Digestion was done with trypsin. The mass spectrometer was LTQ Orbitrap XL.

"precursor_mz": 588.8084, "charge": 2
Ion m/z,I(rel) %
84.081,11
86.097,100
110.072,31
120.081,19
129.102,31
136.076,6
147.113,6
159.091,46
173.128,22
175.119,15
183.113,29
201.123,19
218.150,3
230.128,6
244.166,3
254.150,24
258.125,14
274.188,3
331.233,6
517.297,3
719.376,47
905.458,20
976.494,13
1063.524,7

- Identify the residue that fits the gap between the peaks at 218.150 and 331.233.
  The residue matching the gap of 113.083 is leucine or isoleucine (L/I), residue mass 113.084.

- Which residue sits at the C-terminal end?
  Lysine, i.e. K.

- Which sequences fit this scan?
  LSAWMAADLAK - high, 99%

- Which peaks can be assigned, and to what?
  147.113 (y1), 218.150 (y2), 331.233 (y3), 517.297 (y5), 719.376 (y7), 905.458 (y8), 976.494 (y9), 1063.524 (y10), 201.123 (b2), 129.102 (y1-H2O), 183.113 (b2-H2O), 254.150 (b3-H2O), 173.128 (a2), 244.166 (a3), 230.128 (internal AW-CO), 258.125 (internal AW), 84.081 (immonium K-NH3), 86.097 (immonium L/I), 159.091 (immonium W)

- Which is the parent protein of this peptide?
  Lipopolysaccharide glucosyltransferase I (waaG, Q88QZ1), residues 68 to 78.

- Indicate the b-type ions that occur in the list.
  b2.

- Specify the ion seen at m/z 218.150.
  Ion y2 is the peak at m/z 218.150: the last 2 residues (AK), charge 1+.

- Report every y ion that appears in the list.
  y1, y2, y3, y5, y7, y8, y9 and y10.